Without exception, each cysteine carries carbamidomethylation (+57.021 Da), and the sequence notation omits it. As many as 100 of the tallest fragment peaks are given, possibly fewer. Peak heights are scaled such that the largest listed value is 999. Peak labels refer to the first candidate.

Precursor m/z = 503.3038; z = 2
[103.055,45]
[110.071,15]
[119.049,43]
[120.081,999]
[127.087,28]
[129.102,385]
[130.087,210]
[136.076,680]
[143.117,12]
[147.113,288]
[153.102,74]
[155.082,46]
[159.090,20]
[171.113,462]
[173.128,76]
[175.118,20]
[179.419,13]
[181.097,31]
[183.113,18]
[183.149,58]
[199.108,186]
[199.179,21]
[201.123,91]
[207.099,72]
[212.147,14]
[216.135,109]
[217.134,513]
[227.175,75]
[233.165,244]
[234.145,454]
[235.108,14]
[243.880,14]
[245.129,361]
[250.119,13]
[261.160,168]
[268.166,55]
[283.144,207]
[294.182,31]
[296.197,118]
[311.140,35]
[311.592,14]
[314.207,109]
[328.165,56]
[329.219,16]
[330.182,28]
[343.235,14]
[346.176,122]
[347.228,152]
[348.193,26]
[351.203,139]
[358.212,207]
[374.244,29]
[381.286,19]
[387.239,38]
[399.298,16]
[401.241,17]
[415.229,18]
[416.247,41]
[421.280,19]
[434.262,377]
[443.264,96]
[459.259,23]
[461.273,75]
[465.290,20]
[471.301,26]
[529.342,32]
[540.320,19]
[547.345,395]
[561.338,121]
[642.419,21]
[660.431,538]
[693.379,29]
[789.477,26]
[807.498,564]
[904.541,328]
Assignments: y1 +K at 147.113, y2 +S at 234.145, y3 +L at 347.228, y4 +S at 434.262, y5 +L at 547.345, y6 +L at 660.431, y7 +F at 807.498, b2 +TP at 199.108, b3 +F at 346.176, b4 +L at 459.259, y1-18 at 129.102, y1-17 at 130.087, y2-18 at 216.135, y3-18 at 329.219, y4-18 at 416.247, y6-18 at 642.419, b2-18 at 181.097, b3-18 at 328.165, a2 at 171.113, internal-LS-28 at 173.128, internal-LS-18 at 183.113, internal-LL-28 at 199.179, internal-LS at 201.123, internal-PF-28 at 217.134, internal-LL at 227.175, internal-FL-28 at 233.165, internal-PF at 245.129, internal-FL at 261.160, internal-LLS-18 at 296.197, internal-LLS at 314.207, internal-PFL at 358.212, internal-FLL at 374.244, internal-LSLS at 401.241, internal-FLLS at 461.273, Imm-F at 120.081
Proposed peptides:
  TPFLLSLSK: near certain, 98%
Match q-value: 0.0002 | Observed mass: 1004.593 Da | Stretches of unproven order: T1-P2

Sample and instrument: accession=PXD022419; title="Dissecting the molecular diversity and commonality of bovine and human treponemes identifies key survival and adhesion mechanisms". Proteins were proteolysed with trypsin. The spectra were recorded on Q Exactive.